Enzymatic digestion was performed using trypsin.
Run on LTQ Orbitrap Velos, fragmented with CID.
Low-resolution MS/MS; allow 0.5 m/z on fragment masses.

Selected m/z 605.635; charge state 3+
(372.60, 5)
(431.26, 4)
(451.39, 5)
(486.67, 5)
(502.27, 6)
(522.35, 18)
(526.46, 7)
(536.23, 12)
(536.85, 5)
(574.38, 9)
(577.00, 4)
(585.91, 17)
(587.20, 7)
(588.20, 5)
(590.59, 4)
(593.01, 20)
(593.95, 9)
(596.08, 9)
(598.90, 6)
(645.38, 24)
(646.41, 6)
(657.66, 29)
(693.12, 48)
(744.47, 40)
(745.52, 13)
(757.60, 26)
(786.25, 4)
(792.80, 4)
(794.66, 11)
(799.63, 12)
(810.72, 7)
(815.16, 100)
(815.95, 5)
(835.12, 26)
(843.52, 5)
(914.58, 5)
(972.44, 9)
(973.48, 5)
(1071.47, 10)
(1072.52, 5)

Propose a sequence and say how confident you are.
DADEAVYHAVVAEQVAK
Reliability: very strong
Other contenders: -

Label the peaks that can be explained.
{"574.38": "y5", "645.38": "y6", "744.47": "y7", "843.52": "y8", "914.58": "y9", "526.46": "y10(2+)", "657.66": "y12(2+)", "693.12": "y13(2+)", "757.60": "y14(2+)", "815.16": "y15(2+)", "431.26": "b4", "502.27": "b5", "451.39": "b8(2+)", "972.44": "b9", "486.67": "b9(2+)", "1071.47": "b10", "536.23": "b10(2+)", "585.91": "b11(2+)", "799.63": "b15(2+)", "835.12": "b16(2+)", "598.90": "y11-18(2+)", "577.00": "b11-18(2+)", "646.41": "y6 M+1", "745.52": "y7 M+1", "973.48": "b9 M+1", "1072.52": "b10 M+1"}

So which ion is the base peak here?
Peak at m/z 815.16, assigned y15(2+): the last 15 residues (DEAVYHAVVAEQVAK), charge 2+.

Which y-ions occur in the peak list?
y5, y6, y7, y8, y9, y10, y12, y13, y14 and y15.

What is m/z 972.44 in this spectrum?
At m/z 972.44 the ion is b9, which denotes the first 9 residues (DADEAVYHA), charge 1+.